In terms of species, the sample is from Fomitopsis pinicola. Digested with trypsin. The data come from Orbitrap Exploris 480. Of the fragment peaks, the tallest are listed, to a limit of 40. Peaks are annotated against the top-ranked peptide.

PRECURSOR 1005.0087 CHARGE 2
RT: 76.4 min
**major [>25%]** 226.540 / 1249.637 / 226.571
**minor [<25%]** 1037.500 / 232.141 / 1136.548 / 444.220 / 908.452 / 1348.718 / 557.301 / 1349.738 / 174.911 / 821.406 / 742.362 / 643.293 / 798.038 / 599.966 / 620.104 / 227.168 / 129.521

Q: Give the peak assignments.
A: y2 +GR 232.141, y4 +PD 444.220, y5 +L 557.301, y7 +YT 821.406, y8 +S 908.452, y9 +E 1037.500, y10 +V 1136.548, y11 +L 1249.637, y12 +V 1348.718, b6-H2O 643.293, b7-H2O 742.362

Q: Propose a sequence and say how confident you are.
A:
1) LSEETTVLVESYTLPDGR	0.99

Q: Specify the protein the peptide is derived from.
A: Actin-related protein 2 (DAEQUDRAFT_727591, A0A165PWI6, Daedalea quercina), residues 230 to 247; the same sequence is also encoded elsewhere (other genes: 1).